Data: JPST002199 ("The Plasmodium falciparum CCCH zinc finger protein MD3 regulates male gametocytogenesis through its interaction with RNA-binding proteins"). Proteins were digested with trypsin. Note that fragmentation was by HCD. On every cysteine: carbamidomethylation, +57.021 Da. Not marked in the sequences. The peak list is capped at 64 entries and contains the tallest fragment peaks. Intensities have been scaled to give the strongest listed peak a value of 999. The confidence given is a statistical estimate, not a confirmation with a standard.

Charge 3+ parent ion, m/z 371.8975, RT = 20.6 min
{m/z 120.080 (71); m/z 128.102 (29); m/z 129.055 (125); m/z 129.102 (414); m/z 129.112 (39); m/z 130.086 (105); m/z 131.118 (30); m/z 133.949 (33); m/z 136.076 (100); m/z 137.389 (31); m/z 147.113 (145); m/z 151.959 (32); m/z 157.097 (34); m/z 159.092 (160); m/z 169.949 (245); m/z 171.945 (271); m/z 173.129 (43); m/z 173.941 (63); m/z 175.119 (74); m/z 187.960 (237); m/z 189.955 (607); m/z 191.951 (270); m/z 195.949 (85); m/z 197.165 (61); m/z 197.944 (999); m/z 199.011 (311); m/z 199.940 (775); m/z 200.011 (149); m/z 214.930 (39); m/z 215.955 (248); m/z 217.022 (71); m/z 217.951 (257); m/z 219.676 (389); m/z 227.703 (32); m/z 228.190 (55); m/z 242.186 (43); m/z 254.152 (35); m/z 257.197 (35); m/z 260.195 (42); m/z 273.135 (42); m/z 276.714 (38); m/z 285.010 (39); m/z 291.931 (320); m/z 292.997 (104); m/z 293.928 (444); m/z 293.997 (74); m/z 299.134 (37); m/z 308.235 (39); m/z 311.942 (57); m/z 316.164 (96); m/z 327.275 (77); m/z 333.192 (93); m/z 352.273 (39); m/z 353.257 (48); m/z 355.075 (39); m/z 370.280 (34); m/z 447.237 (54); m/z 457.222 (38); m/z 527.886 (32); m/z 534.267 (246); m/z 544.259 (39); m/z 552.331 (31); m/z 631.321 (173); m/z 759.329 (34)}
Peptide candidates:
* KKLLPSNWK 99%
Mods: none | Chemical formula: C53H88N14O12 | Theoretical neutral mass: 1112.6706 Da | Mass error: +0.1 ppm | Explained intensity: 19% | Cleavages seen: 7 of 8 | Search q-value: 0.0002 | Residues whose order the peaks leave open: none
Interpreted peaks:
129.102,b2++
130.086,y1-NH3
147.113,y1
159.092,immonium W
242.186,b4++
257.197,b2
316.164,y5++
333.192,y2
352.273,b3-H2O
353.257,b3-NH3
370.280,b3
447.237,y3
534.267,y4
631.321,y5